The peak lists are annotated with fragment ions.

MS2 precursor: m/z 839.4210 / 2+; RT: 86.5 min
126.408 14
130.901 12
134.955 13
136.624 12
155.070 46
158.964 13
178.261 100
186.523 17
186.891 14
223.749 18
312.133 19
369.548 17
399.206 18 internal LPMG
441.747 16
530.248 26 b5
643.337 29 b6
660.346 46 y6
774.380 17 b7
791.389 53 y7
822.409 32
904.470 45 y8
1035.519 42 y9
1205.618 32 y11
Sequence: MLPMGLMIMPGMISR
Confidence: highly likely, 90%
Intensity explained: 47% | Bonds covered: 6 of 14 | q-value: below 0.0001 | Source protein: Sodium/mannose cotransporter SLC5A10 (Slc5a10, Q5SWY8) | Position in protein: 309-323 | Observed mass: 1676.827 Da | Order not fixed by the main ion series: M1-M4, P10-R15

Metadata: Derived from Mus musculus. Sample conditions: material: kidney; time: adult; extract: 80S ribosome (monosome) proteins. Protein cleavage by trypsin. Spectra were recorded on Orbitrap Fusion Lumos using HCD fragmentation.